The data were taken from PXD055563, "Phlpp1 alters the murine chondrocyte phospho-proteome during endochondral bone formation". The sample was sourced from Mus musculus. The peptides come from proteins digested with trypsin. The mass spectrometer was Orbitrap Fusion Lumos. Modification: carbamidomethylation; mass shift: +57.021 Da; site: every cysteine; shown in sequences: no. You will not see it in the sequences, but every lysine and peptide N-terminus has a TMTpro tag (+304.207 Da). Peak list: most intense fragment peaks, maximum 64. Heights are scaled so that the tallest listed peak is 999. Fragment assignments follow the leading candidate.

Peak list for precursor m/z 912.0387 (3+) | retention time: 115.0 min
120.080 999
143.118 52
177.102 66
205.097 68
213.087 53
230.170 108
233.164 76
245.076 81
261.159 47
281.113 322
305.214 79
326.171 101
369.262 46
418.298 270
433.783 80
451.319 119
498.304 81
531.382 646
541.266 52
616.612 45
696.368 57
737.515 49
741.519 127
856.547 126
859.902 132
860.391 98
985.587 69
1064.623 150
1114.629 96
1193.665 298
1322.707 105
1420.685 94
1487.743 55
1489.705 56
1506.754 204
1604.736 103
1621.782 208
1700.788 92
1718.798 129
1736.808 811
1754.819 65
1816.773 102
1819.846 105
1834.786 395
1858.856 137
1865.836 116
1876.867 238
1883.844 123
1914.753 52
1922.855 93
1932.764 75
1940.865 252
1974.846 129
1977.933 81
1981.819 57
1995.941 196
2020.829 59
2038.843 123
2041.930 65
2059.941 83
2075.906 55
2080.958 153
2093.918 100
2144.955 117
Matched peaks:
y2	281.113
b1	737.515
b1++	369.262
b2++	433.783
b3++	498.304
b6	1420.685
b10	1932.764
b4-H3PO4	1064.623
b5-H3PO4	1193.665
b6-H3PO4	1322.707
b7-H3PO4	1489.705
b8-H3PO4	1604.736
b9-H3PO4++	860.391
b10-H3PO4	1834.786
b10-H2O	1914.753
b11-H3PO4	1981.819
b12-H3PO4	2038.843
immonium F	120.080
tag ion	305.214
Assignment: KEES(ph)EES(ph)DDDM(ox)GFGLFD (confidence 99%)
Modifications: phosphorylation on S4, phosphorylation on S7 and oxidation on M11 | Calculated monoisotopic mass: 2733.0939 Da | Error: +0.1 ppm | Intensity explained: 35% | Neutral mass: 2733.094 Da | Residues the ladder does not order: S4-E6, S7-D10, M11-L15, F16-D17